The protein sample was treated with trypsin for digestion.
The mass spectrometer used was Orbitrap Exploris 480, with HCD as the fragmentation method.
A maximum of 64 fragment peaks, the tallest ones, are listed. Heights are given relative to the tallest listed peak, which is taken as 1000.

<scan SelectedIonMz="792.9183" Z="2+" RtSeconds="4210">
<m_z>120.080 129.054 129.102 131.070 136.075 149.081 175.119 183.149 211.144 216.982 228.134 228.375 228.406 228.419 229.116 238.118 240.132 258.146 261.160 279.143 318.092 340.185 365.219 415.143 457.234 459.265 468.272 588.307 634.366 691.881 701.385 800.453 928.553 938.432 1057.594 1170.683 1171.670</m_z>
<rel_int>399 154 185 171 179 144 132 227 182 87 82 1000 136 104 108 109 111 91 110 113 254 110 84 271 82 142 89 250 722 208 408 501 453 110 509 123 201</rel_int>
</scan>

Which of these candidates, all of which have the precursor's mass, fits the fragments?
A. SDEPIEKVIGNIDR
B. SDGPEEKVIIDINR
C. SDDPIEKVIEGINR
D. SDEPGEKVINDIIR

Selected: C, SDDPIEKVIEGINR. Matched b and y ions stand at 2 for A, 2 for B, 12 for C and 2 for D.

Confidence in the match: near certain
Interpreted peaks: {"175.119": "y1", "459.265": "y4", "588.307": "y5", "701.385": "y6", "800.453": "y7", "928.553": "y8", "1057.594": "y9", "1170.683": "y10", "634.366": "y11²⁺", "691.881": "y12²⁺", "318.092": "b3", "415.143": "b4", "183.149": "internal PI-CO", "211.144": "internal PI", "228.134": "internal IN", "240.132": "internal EK-H2O", "258.146": "internal EK", "340.185": "internal PIE"}